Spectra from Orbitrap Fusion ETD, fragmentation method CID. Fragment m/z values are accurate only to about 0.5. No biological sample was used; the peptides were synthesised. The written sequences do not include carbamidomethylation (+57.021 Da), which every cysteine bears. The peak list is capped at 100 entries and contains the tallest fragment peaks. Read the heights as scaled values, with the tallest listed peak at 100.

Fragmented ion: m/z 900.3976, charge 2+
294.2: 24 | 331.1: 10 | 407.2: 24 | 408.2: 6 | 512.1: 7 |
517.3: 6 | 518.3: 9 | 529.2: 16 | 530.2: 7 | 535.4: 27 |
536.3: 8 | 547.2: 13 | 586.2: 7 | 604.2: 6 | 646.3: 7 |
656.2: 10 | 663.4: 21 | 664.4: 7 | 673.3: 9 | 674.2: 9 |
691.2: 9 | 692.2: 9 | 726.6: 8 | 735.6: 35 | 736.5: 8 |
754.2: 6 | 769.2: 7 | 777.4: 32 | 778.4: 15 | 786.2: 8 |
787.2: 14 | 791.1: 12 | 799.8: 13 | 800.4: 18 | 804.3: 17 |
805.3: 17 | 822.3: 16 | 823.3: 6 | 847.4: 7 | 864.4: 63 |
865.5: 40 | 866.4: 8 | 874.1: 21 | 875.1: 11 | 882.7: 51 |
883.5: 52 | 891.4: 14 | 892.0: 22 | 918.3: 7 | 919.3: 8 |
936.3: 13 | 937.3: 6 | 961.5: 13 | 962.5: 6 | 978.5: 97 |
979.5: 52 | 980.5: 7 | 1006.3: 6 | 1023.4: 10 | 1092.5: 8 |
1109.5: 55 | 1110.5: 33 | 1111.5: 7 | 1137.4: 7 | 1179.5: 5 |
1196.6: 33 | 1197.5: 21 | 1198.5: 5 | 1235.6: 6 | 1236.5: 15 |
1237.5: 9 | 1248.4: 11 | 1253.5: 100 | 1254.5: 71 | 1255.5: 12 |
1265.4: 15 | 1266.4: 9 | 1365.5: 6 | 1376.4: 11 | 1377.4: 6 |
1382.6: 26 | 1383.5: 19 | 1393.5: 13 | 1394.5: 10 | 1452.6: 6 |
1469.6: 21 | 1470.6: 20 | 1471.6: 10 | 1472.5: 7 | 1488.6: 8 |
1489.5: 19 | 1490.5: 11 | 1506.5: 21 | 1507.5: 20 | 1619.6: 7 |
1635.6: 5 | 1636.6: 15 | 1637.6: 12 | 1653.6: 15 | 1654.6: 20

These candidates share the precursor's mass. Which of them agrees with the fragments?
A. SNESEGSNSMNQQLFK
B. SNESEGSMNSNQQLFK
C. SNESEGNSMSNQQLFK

B - SNESEGSMNSNQQLFK. In terms of matched b and y ions, the counts are 25 for A, 27 for B and 24 for C.

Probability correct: 0.99
Assignments:
| m/z | ion |
|---|---|
| 294.2 | y2 |
| 407.2 | y3 |
| 535.4 | y4 |
| 663.4 | y5 |
| 777.4 | y6 |
| 864.4 | y7 |
| 978.5 | y8 |
| 1109.5 | y9 |
| 1196.6 | y10 |
| 1253.5 | y11 |
| 1382.6 | y12 |
| 1469.6 | y13 |
| 735.6 | y13²⁺ |
| 799.8 | y14²⁺ |
| 331.1 | b3 |
| 547.2 | b5 |
| 604.2 | b6 |
| 691.2 | b7 |
| 822.3 | b8 |
| 936.3 | b9 |
| 1023.4 | b10 |
| 1137.4 | b11 |
| 1265.4 | b12 |
| 1393.5 | b13 |
| 1506.5 | b14 |
| 1653.6 | b15 |
| 517.3 | y4-H2O |
| 518.3 | y4-NH3 |
| 646.3 | y5-NH3 |
| 847.4 | y7-NH3 |
| 961.5 | y8-NH3 |
| 1092.5 | y9-NH3 |
| 1179.5 | y10-NH3 |
| 1235.6 | y11-H2O |
| 1236.5 | y11-NH3 |
| 1452.6 | y13-NH3 |
| 529.2 | b5-H2O |
| 586.2 | b6-H2O |
| 673.3 | b7-H2O |
| 674.2 | b7-NH3 |
| 804.3 | b8-H2O |
| 918.3 | b9-H2O |
| 919.3 | b9-NH3 |
| 1006.3 | b10-NH3 |
| 1248.4 | b12-NH3 |
| 1376.4 | b13-NH3 |
| 1488.6 | b14-H2O |
| 1489.5 | b14-NH3 |
| 1635.6 | b15-H2O |
| 1636.6 | b15-NH3 |
| 891.4 | precursor-H2O²⁺ |
| 408.2 | y3+i |
| 536.3 | y4+i |
| 664.4 | y5+i |
| 778.4 | y6+i |
| 823.3 | b8+i |
| 865.5 | y7+i |
| 937.3 | b9+i |
| 962.5 | y8-NH3+i |
| 979.5 | y8+i |
| 1110.5 | y9+i |
| 1197.5 | y10+i |
| 1237.5 | y11-NH3+i |
| 1254.5 | y11+i |
| 1266.4 | b12+i |
| 1377.4 | b13-NH3+i |
| 1383.5 | y12+i |
| 1394.5 | b13+i |
| 1470.6 | y13+i |
| 1490.5 | b14-NH3+i |
| 1507.5 | b14+i |
| 1637.6 | b15-NH3+i |
| 1654.6 | b15+i |